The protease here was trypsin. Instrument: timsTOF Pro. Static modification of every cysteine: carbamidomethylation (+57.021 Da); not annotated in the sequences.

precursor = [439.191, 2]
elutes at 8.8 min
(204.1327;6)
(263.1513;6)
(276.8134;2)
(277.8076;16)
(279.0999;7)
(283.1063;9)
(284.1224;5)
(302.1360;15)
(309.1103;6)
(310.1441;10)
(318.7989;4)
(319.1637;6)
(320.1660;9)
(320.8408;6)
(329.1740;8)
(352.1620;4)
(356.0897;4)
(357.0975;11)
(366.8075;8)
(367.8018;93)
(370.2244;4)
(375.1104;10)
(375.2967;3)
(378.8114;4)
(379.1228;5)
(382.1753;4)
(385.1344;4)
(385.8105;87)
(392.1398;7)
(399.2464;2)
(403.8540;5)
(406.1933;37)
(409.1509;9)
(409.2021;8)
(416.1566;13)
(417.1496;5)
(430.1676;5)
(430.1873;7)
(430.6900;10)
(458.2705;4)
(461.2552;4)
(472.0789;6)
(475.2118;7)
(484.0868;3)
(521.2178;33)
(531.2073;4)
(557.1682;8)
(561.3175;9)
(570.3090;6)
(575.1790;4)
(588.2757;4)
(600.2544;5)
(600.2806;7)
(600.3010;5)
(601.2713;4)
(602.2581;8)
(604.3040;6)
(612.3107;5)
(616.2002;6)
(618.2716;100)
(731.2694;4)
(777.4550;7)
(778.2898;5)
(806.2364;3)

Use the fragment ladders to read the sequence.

The neutral mass of the precursor (m/z 439.191, 2+) is 876.367 Da.

y ions, from the C-terminus, starting at water plus a proton (19.018):
y2 204.1327: +185.1149 = a gap (could be G + K, in either order)
y3 319.1637: +115.0310 = possibly D
y4 406.1933: +87.0296 = S
y5 521.2178: +115.0245 = D
y6 618.2716: +97.0538 = P
y7 778.2898: +160.0182 = C(+57.02)
What is left from the last y ion to MH+: 99.08 = V

So far the sequence reads VCPDS<115.0310><185.1149>, with masses in place of the unread parts.

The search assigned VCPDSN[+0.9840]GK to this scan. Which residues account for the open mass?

N[+0.9840] weighs 115.027, for the gap of 115.0310.
GK weighs 185.116, for the gap of 185.1149.
Total: 876.365 Da calculated, 876.367 Da from the precursor.

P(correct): 0.95
Peak annotations: y_6 at 618.2716, y_4 at 406.1933, y_5 at 521.2178, y_3-NH3 at 302.1360, precursor-H2O^2 at 430.1873, y_2 at 204.1327, y_3 at 319.1637, y_6-H2O at 600.2544, y_7 at 778.2898, b_7 at 731.2694